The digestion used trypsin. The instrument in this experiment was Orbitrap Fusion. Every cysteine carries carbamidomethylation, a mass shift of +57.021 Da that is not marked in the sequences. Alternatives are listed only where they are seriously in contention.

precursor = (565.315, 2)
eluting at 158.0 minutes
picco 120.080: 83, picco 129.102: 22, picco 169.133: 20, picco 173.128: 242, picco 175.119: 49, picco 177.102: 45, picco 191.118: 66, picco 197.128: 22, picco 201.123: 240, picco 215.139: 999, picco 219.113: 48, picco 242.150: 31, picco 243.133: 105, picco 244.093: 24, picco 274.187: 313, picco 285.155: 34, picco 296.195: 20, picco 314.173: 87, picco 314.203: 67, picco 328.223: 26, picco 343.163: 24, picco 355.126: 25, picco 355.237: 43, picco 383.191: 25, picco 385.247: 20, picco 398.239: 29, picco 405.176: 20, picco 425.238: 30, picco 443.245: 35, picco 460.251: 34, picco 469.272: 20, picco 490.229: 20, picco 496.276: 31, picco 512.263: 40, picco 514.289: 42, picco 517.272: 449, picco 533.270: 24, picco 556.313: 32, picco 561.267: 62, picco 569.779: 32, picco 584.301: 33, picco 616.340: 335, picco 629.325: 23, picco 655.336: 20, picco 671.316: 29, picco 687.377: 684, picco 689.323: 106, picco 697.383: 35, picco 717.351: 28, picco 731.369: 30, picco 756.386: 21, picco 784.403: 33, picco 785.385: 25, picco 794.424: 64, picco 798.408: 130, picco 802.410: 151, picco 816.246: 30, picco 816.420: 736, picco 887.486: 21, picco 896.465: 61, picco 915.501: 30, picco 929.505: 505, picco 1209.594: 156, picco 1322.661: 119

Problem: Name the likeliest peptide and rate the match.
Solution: SLLEAVGADVR
Chance of being right: 99%

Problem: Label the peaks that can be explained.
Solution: 173.128 is a(2), 175.119 is y(1), 201.123 is b(2), 215.139 is internal LE-CO, 243.133 is internal LE, 244.093 is internal GAD, 274.187 is y(2), 296.195 is b(3)-H2O, 314.173 is internal LEA, 343.163 is internal VGAD, 425.238 is b(4)-H2O, 443.245 is b(4), 460.251 is y(4), 496.276 is b(5)-H2O, 514.289 is b(5), 517.272 is y(5), 556.313 is prec-H2O++, 616.340 is y(6), 687.377 is y(7), 798.408 is y(8)-H2O, 816.420 is y(8), 929.505 is y(9)

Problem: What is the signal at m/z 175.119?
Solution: The annotation at m/z 175.119 is y(1), which stands for the last residue (R), charge 1+.

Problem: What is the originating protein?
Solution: Chaperone protein ClpB (clpB, A0A2I1I1Y1), residues 47 to 57.